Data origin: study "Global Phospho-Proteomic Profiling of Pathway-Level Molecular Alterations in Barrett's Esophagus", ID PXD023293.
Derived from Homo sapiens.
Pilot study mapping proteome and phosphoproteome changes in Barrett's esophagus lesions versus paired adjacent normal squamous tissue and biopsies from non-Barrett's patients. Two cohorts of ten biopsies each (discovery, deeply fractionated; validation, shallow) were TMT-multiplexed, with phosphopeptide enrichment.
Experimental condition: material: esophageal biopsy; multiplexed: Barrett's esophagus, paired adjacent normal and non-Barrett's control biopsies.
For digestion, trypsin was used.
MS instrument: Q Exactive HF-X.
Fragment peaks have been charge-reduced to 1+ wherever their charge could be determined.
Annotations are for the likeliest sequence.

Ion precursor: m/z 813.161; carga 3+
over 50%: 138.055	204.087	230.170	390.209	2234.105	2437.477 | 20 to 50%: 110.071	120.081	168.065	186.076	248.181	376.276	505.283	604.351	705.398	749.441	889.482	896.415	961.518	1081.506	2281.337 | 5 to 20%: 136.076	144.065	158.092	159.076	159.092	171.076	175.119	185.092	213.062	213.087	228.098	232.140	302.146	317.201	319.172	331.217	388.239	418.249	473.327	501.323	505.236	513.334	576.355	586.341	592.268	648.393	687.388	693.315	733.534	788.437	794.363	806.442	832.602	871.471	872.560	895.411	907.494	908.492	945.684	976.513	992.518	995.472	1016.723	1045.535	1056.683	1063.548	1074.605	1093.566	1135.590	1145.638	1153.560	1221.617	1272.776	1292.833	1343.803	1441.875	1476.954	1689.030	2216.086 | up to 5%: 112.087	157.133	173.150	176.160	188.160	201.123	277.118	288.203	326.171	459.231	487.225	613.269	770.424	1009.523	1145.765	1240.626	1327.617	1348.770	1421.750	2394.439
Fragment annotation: whole tag at 230.170, parent at 2437.477, y(1) at 376.276, immonium F at 120.081, b(5) at 749.441, b(7) at 961.518, y(3) at 832.602, y(5) at 1016.723, b(4) at 648.393, b(3) at 501.323, y(7) at 1292.833, y(9) at 1476.954, y(2) at 733.534, y(4) at 945.684, y(11) at 1689.030, b(9) at 1145.638, a(3) at 473.327, b(8) at 1074.605, b(2) at 388.239, b(1) at 331.217, y(6) at 1145.765, b(11) at 1421.750
Ranked matches:
- (tmt)-TGLFTPDLAFEAIVK(tmt)K(tmt) (high)
Mods: a TMT 6/10/11-plex tag on the N-terminus, a TMT 6/10/11-plex tag on K15 and a TMT 6/10/11-plex tag on K16; Calculated monoisotopic mass: 2436.4601 Da; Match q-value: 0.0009; From protein: Dynamin-2 (DNM2, P50570); Location: 400-415; Precursor neutral mass: 2436.461 Da; Order not fixed by the main ion series: P6-D7